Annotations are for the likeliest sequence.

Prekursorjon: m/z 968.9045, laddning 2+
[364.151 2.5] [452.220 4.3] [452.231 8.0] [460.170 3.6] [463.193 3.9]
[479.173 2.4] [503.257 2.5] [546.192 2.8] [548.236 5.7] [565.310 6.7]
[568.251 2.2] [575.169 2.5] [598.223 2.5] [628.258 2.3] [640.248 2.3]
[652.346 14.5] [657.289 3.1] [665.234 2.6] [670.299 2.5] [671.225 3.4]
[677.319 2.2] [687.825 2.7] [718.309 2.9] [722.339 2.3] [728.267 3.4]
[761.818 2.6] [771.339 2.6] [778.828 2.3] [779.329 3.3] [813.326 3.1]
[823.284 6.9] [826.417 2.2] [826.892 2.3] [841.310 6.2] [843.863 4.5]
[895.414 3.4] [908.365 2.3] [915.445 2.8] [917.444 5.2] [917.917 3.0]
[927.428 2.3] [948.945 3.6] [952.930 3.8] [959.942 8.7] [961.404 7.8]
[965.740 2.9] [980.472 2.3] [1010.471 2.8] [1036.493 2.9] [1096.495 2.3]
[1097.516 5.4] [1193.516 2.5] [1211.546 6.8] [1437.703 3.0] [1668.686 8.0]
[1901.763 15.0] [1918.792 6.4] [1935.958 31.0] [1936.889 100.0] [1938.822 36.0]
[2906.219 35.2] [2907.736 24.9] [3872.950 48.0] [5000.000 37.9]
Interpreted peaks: 452.220 y3; 565.310 y4; 652.346 y5; 895.414 y7; 1096.495 y9; 670.299 y11²⁺; 843.863 y14²⁺; 598.223 b5; 841.310 b7; 1193.516 y10-NH3; 1668.686 y14-H2O; 823.284 b7-H2O
First choice: SYMSEENSNDQSLNYR
Reliability: highly likely
Other possibilities: -
Modifications: none; Formula: C78H117N23O33S; Calculated monoisotopic mass: 1935.7905 Da; Cleavages seen: 7 of 15; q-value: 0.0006; Observed mass: 1935.794 Da; Order not shown by the fragments: S1-Y2, M3-E5, E6-N7, S8-N9, D10-Q11, N14-R16

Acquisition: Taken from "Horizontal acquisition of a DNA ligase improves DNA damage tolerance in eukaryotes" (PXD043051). The specimen is from Adineta vaga. Recorded for this sample: material: whole animal soluble protein extract. Proteins were subjected to digestion with trypsin. Instrument = timsTOF Pro.